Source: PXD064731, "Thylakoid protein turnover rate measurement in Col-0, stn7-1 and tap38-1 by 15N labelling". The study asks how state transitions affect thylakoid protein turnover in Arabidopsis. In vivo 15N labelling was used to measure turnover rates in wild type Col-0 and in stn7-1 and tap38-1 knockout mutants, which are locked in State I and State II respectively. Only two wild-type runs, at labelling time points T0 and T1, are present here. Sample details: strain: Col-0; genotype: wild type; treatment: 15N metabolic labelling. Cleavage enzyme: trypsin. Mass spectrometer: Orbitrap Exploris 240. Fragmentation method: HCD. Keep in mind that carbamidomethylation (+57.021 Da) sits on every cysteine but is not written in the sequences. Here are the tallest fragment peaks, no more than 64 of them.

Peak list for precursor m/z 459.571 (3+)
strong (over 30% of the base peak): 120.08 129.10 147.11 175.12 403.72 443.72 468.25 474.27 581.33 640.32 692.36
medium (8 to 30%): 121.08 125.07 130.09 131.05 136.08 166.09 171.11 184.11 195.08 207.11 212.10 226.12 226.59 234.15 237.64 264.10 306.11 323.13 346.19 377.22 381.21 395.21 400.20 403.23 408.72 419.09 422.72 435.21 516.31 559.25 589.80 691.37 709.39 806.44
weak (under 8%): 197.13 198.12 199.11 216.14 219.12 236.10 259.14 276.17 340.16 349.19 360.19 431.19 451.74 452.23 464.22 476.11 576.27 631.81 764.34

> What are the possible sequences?
* PTNRYNDLLDR (confidence 98%)

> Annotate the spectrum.
640.32 [y10 2+]; 175.12 [y1]; 136.08 [Imm-Y]; 589.80 [y9 2+]; 171.11 [a2]; 516.31 [y4]; 403.23 [y3]; 631.81 [y10-NH3 2+]; 431.19 [b7 2+]; 452.23 [b4-NH3]; 199.11 [b2]

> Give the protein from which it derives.
Photosystem I P700 chlorophyll a apoprotein A1 (psaA, P56766), residues 416 to 426 (shared; other genes: 1).